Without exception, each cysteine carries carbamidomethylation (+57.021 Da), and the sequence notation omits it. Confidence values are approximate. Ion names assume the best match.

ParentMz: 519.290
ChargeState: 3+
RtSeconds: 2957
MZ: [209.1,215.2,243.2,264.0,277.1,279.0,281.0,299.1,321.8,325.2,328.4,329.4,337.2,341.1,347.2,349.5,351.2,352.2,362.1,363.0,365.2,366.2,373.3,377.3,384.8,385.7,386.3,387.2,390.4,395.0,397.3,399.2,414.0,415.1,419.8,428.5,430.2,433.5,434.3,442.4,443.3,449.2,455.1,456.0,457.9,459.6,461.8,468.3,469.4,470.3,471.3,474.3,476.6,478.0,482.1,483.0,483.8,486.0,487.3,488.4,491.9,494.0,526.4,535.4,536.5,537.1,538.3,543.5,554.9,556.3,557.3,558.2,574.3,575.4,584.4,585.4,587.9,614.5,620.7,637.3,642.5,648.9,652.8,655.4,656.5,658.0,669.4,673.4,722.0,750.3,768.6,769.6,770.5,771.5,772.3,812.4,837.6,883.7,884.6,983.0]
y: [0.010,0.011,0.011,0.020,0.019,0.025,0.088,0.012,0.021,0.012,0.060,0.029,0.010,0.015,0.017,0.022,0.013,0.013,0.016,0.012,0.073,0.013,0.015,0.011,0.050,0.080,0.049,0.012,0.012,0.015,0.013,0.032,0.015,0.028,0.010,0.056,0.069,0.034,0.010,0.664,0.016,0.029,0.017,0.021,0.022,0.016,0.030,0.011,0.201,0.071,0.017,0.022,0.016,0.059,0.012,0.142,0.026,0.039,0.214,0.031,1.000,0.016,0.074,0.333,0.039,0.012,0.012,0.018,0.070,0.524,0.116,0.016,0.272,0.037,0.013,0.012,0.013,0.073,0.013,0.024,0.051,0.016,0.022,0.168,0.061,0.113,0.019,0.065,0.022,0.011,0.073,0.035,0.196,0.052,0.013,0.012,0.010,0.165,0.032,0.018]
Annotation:
b7^2+	385.7
b3	399.2
y4	430.2
b8^2+	442.4
y9^2+	457.9
b4-NH3 or y5-H2O	469.4
b9-H2O^2+	483.0
y5	487.3
y5 iso1	488.4
b9^2+	491.9
b10^2+	535.4
y6-H2O	556.3
y6	574.3
y6 iso1	575.4
b6	642.5
y7-H2O	655.4
y7-H2O iso1	656.5
y7	673.4
b7	770.5
b7 iso1	771.5
b8	883.7
b8 iso1	884.6
Call: RLESGVQIVSGTPGR
Match confidence: 0.99
PTMs: none | Bonds covered: 7 of 14 | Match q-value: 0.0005 | Observed mass: 1554.848 Da

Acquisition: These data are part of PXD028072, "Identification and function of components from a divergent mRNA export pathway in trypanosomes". Species sampled: Trypanosoma cruzi Dm28c. Recorded for this sample: strain: Dm28c; treatment: pull-down bait TceIF4AIII. Digest: trypsin. The instrument used was LTQ Orbitrap XL ETD. Fragment masses are of low resolution, good to about 0.5 m/z.